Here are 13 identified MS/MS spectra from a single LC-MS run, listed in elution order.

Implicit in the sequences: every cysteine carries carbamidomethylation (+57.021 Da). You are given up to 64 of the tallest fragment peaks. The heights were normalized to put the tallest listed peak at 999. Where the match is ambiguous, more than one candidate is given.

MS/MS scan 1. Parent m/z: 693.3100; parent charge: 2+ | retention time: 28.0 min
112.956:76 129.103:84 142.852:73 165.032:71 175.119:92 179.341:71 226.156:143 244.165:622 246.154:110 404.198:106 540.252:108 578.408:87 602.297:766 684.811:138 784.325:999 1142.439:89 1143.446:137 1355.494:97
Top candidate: RNPGDEDPTCPK
Posterior probability: 90%
PTMs: only the fixed ones
Elemental formula: C55H88N18O22S
Calculated mass: 1384.6041 Da
Bonds covered: 4 of 11
Protein's organism: Mus musculus
Measured neutral mass: 1384.605 Da
Marked peaks: {"y2": 244.17, "y3": 404.20, "y5": 602.30, "b5": 540.25, "b7": 784.33, "b10": 1142.44, "y1-H2O": 129.10, "y2-H2O": 226.16}

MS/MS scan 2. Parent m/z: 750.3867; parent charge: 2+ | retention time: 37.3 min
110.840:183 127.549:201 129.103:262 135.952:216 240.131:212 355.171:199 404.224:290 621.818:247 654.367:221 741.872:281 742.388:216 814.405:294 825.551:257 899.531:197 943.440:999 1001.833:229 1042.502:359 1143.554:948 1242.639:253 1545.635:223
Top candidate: KEVTVECHIAGTR
Posterior probability: 99%
PTMs: only the fixed ones
Elemental formula: C62H106N20O21S
Calculated mass: 1498.7562 Da
Bonds covered: 7 of 12
Protein's organism: Mus musculus
Measured neutral mass: 1498.759 Da
Marked peaks: {"y4": 404.22, "y6": 654.37, "y7": 814.41, "y8": 943.44, "y9": 1042.50, "y10": 1143.55, "y11": 1242.64, "y11++": 621.82, "b2-H2O": 240.13, "precursor-NH3++": 741.87}

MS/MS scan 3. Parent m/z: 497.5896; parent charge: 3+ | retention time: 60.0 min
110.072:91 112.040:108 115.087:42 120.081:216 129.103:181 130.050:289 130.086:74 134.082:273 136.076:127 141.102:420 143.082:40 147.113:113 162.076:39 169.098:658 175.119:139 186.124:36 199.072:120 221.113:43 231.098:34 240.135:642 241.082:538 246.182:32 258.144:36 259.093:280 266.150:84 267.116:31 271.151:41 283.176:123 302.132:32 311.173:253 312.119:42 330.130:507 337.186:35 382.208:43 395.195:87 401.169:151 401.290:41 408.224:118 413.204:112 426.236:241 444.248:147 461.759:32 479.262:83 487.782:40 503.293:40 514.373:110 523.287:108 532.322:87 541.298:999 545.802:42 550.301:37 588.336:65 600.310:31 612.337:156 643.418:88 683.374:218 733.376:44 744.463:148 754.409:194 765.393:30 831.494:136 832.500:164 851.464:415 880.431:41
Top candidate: (+42.01)-SEAAPAAPAAAPPAEK
Posterior probability: 99%
PTMs: acetylation on the N-terminus
Elemental formula: C65H103N17O23
Calculated mass: 1489.7413 Da
Bonds covered: 12 of 15
Protein's organism: Mus musculus
Measured neutral mass: 1489.747 Da
Marked peaks: {"y1": 147.11, "y4": 444.25, "y5": 541.30, "y5++": 271.15, "y6": 612.34, "y7": 683.37, "y8": 754.41, "y9": 851.46, "y9++": 426.24, "y10++": 461.76, "y12++": 545.80, "b1": 130.05, "b2": 259.09, "b3": 330.13, "b4": 401.17, "y1-H2O": 129.10, "y1-NH3": 130.09, "y2-H2O": 258.14, "y5-H2O": 523.29, "b2-H2O": 241.08, "b3-H2O": 312.12, "a2": 231.10, "a3": 302.13, "AA-CO internal": 115.09, "AP-CO internal": 141.10, "AA internal": 143.08, "AP internal": 169.10, "AAP internal": 240.14, "APP internal": 266.15, "AAPA internal": 311.17, "PAAP internal": 337.19, "PPAE internal": 395.20, "PAAPA internal": 408.22, "PAAPAA internal": 479.26}

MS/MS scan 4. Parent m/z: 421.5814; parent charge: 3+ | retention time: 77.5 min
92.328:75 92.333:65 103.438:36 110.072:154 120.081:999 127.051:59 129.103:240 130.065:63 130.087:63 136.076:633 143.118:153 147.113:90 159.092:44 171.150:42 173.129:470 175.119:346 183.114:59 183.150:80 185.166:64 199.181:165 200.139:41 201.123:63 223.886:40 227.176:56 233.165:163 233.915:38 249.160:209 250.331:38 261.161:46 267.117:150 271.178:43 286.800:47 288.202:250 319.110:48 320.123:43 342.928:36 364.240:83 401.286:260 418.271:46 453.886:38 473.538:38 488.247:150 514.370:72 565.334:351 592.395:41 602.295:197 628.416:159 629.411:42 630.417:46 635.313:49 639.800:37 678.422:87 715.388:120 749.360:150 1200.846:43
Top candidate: TRETFNLLLR
Posterior probability: 99%
PTMs: none
Elemental formula: C56H95N17O16
Calculated mass: 1261.7143 Da
Bonds covered: 6 of 9
Protein's organism: Mus musculus
Measured neutral mass: 1261.722 Da
Marked peaks: {"y1": 175.12, "y2": 288.20, "y3": 401.29, "y4": 514.37, "y5": 628.42, "b4": 488.25, "b5": 635.31, "b6": 749.36, "y2-NH3": 271.18, "immonium F": 120.08}

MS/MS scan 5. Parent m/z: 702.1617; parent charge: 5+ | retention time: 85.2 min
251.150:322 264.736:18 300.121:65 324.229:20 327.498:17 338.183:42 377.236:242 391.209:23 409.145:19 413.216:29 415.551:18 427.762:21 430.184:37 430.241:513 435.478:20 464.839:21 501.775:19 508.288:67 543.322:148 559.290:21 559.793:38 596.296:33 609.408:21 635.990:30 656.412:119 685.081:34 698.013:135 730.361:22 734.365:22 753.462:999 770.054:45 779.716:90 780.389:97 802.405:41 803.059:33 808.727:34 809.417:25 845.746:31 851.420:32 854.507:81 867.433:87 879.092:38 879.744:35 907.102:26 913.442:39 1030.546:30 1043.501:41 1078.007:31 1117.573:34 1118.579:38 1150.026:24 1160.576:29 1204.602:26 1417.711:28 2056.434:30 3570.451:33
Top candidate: LHSAVLGQSHSPPVAADHTEGPFSETTPLLPGTR
Posterior probability: 90%
PTMs: none
Elemental formula: C154H240N44O50
Calculated mass: 3505.7590 Da
Bonds covered: 14 of 33
Protein's organism: Mus musculus
Measured neutral mass: 3505.772 Da
Marked peaks: {"y4": 430.24, "y5": 543.32, "y6": 656.41, "y7": 753.46, "y7++": 377.24, "y8": 854.51, "y8++": 427.76, "b2": 251.15, "b3": 338.18, "b5": 508.29, "b10": 1030.55, "b11": 1117.57, "b11++": 559.29, "b19+++": 635.99, "b21+++": 698.01, "b22+++": 730.36, "b25+++": 851.42, "y4-NH3": 413.22, "b4-H2O": 391.21, "PLL internal": 324.23, "b11 isotope": 1118.58}

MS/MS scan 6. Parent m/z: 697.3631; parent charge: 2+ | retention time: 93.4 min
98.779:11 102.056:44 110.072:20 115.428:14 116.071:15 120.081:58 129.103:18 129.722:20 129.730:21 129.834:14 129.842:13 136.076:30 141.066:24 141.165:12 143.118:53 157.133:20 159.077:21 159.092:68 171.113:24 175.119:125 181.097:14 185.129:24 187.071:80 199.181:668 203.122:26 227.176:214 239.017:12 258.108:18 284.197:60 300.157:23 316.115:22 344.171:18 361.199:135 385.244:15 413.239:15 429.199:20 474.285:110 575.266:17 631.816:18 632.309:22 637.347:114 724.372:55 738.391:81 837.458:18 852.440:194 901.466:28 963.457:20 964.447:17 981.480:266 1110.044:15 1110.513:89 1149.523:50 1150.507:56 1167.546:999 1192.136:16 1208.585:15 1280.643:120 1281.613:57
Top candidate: LLGDSTFEWVAR
Posterior probability: 90%
PTMs: none
Elemental formula: C64H96N16O19
Calculated mass: 1392.7038 Da
Bonds covered: 3 of 11
Protein's organism: Mus musculus
Measured neutral mass: 1392.712 Da
Marked peaks: {"y1": 175.12, "y9": 1110.51, "y10": 1167.55, "b2": 227.18, "b3": 284.20, "y10-H2O++": 575.27, "y11-H2O++": 631.82, "y11-NH3++": 632.31, "a2": 199.18, "LG-CO internal": 143.12, "LG internal": 171.11, "immonium E": 102.06, "immonium F": 120.08, "immonium W": 159.09}

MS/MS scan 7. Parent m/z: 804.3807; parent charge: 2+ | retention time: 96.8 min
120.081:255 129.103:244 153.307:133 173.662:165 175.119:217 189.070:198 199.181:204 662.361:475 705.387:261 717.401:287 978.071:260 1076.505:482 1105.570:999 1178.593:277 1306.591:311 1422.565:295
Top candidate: MGLTEDEDVQAMLR
Posterior probability: 90%
PTMs: none
Elemental formula: C65H110N18O25S2
Calculated mass: 1606.7331 Da
Bonds covered: 5 of 13
Protein's organism: Mus musculus
Measured neutral mass: 1606.747 Da
Marked peaks: {"y1": 175.12, "y6": 717.40, "y9": 1076.51, "y11": 1306.59, "b2": 189.07}

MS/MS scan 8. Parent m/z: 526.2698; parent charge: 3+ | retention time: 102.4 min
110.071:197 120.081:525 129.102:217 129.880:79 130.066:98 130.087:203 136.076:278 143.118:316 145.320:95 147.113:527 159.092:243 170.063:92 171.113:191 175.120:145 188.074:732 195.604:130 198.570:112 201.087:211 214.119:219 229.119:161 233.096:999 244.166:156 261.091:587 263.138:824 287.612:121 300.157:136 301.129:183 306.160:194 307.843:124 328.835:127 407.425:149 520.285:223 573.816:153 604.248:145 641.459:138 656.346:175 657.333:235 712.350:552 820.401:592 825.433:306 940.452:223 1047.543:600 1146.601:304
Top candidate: MEAVVNLYHELMK
Posterior probability: 99%
PTMs: none
Elemental formula: C70H113N17O20S2
Calculated mass: 1575.7789 Da
Bonds covered: 7 of 12
Protein's organism: Mus musculus
Measured neutral mass: 1575.788 Da
Marked peaks: {"y1": 147.11, "y4": 520.29, "y5": 657.33, "y6": 820.40, "y8": 1047.54, "y9": 1146.60, "b2": 261.09, "y1-H2O": 129.10, "y1-NH3": 130.09, "a2": 233.10, "EAV internal": 300.16, "immonium H": 110.07, "immonium Y": 136.08}

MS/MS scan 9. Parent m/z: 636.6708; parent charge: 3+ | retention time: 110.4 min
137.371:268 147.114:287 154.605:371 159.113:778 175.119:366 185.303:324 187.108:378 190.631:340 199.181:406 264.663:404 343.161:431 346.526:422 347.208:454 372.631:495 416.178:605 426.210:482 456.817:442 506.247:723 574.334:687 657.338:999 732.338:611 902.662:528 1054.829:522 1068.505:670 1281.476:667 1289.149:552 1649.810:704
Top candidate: SVNDIVVLGPEQFYATR
Posterior probability: 90%
PTMs: none
Elemental formula: C86H134N22O27
Calculated mass: 1906.9789 Da
Bonds covered: 7 of 16
Protein's organism: Mus musculus
Measured neutral mass: 1906.991 Da
Marked peaks: {"y1": 175.12, "y3": 347.21, "y5": 657.34, "y8++": 506.25, "y9": 1068.51, "b2": 187.11, "b4": 416.18, "a2": 159.11, "NDI internal": 343.16}

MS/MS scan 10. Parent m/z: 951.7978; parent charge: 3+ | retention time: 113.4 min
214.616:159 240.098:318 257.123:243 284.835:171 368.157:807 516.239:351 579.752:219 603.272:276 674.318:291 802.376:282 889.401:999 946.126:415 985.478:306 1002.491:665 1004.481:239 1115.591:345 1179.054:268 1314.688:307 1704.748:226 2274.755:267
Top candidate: QQQLQEEFLEHEAQLLSQASPEDR
Posterior probability: 90%
PTMs: none
Elemental formula: C121H189N35O45
Calculated mass: 2852.3577 Da
Bonds covered: 10 of 23
Protein's organism: Mus musculus
Measured neutral mass: 2852.372 Da
Marked peaks: {"y4": 516.24, "y5": 603.27, "y6": 674.32, "y7": 802.38, "y8": 889.40, "y9": 1002.49, "y10": 1115.59, "y12": 1314.69, "y17++": 985.48, "b2": 257.12, "b2-NH3": 240.10, "b3-NH3": 368.16, "precursor-NH3+++": 946.13}

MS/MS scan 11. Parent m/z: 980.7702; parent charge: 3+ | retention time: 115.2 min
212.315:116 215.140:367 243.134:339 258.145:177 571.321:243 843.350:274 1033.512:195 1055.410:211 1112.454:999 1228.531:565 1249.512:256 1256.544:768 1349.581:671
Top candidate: LEWGEDEQSLELVYHGPDTCFEMR
Posterior probability: 90%
PTMs: only the fixed ones
Elemental formula: C128H186N32O44S2
Calculated mass: 2939.2742 Da
Bonds covered: 5 of 23
Protein's organism: Mus musculus
Measured neutral mass: 2939.289 Da
Marked peaks: {"y6": 843.35, "y9": 1112.45, "y10": 1249.51, "y21++": 1256.54, "y22++": 1349.58, "b2": 243.13, "a2": 215.14}

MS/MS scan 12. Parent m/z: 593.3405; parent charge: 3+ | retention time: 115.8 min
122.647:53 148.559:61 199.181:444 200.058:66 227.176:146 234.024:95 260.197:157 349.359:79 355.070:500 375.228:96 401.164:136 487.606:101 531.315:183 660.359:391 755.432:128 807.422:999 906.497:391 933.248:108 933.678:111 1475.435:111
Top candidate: LILTSSASVVFEGVDIK
Posterior probability: 90%
PTMs: none
Elemental formula: C81H136N18O26
Calculated mass: 1776.9873 Da
Bonds covered: 7 of 16
Protein's organism: Mus musculus
Measured neutral mass: 1777.000 Da
Marked peaks: {"y2": 260.20, "y3": 375.23, "y5": 531.32, "y6": 660.36, "y7": 807.42, "y8": 906.50, "b2": 227.18, "b8-H2O": 755.43, "a2": 199.18}

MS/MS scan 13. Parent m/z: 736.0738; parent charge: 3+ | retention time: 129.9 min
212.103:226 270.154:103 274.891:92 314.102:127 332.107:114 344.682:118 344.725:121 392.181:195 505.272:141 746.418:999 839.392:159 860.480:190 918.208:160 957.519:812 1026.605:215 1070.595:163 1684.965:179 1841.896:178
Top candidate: LDYLYLNAGILPNPQFNLK
Posterior probability: 90%
PTMs: none
Elemental formula: C105H160N24O28
Calculated mass: 2205.1834 Da
Bonds covered: 4 of 18
Protein's organism: Mus musculus
Measured neutral mass: 2205.200 Da
Marked peaks: {"y6": 746.42, "y8": 957.52, "y9": 1070.60, "b3": 392.18, "PN internal": 212.10}

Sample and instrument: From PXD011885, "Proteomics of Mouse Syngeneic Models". Derived from Mus musculus. Lysis in 100 mM sodium carbonate; 20,000 g pellet as membrane fraction solubilised in RIPA; FASP digestion with trypsin/LysC; nano-LC C18 EASY-Spray column on Q Exactive, label-free (LFQ). Conditions of this sample: strain: RENCA; tumor type: renal cancer; extract: membrane-enriched fraction. Digestion was done with trypsin. Acquisition: HCD on Q Exactive.